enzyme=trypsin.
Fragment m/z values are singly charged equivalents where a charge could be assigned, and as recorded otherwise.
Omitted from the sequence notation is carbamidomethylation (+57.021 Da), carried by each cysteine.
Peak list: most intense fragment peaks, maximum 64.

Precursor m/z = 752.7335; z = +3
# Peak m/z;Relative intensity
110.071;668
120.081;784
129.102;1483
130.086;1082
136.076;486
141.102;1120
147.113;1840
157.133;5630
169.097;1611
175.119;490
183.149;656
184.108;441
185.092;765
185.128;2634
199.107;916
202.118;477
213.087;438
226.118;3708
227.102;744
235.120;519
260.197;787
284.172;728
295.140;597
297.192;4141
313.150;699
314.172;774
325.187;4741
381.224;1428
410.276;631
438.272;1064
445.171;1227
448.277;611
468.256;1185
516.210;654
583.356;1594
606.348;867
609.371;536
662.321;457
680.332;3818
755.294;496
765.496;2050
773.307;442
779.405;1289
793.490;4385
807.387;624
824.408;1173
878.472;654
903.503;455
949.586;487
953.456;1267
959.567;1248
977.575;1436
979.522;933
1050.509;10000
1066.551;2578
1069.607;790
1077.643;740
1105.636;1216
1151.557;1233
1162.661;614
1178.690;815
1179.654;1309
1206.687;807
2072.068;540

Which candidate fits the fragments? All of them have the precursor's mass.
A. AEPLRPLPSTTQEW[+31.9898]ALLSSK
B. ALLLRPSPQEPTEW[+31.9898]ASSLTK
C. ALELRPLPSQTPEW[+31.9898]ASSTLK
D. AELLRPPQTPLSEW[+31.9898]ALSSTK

Candidate C.

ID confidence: 0.90
Peaks accounted for:
y1+ 147.113
y2+ 260.197
y4+ 448.277
y6+ 606.348
y7+ 824.408
y8+ 953.456
y9+ 1050.509
y10+ 1151.557
y18+ 2072.068
b2+ 185.128
b3+ 314.172
b5+ 583.356
b7+ 793.490
b9+ 977.575
b10+ 1105.636
b11+ 1206.687
y1-H2O+ 129.102
y1-NH3+ 130.086
y7-NH3+ 807.387
b9-H2O+ 959.567
a2+ 157.133
a7+ 765.496
a9+ 949.586
a10+ 1077.643
a11+ 1178.690
internal-PS 185.092
internal-TP 199.107
internal-PE 227.102
internal-PSQ-H2O 295.140
internal-PSQ 313.150
internal-PEW[+31.9898] 445.171
internal-PEW[+31.9898]A 516.210